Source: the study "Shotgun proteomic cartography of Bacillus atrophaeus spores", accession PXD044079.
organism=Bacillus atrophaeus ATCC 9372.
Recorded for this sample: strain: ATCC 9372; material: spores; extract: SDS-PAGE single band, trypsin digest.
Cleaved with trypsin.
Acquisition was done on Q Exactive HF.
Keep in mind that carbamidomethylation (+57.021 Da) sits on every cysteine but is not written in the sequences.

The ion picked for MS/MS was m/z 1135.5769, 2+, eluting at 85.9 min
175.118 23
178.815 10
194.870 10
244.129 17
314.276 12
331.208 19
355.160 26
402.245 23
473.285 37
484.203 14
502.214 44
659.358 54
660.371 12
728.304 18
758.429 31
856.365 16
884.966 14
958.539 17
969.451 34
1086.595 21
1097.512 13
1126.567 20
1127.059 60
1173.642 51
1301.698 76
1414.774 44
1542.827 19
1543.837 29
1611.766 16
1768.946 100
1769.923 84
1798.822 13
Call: KDEEPEQIQSQTVVWAAGVR
Match probability: 0.99
Could also be: none close
Formula: C98H156N28O34; Monoisotopic mass: 2269.1339 Da; Share of listed intensity explained: 86%; Cleavages seen: 14 of 19; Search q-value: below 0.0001; Protein match: NAD-disulfide oxidoreductase (BATR1942_13880, A0ABM5M0M1); Species: Bacillus atrophaeus; Residues whose order the peaks leave open: K1-D2, P5-E6, T12-V13, G18-V19
Annotation:
mz,ion
175.118,y1
244.129,b2
331.208,y3
355.160,b3-H2O
402.245,y4
473.285,y5
484.203,b4-H2O
502.214,b4
659.358,y6
728.304,b6
758.429,y7
856.365,b7
884.966,y16++
958.539,y9
969.451,b8
1086.595,y10
1097.512,b9
1126.567,p-H2O++
1127.059,p-NH3++
1173.642,y11
1301.698,y12
1414.774,y13
1542.827,y14
1543.837,y14 13C
1611.766,b14
1768.946,y16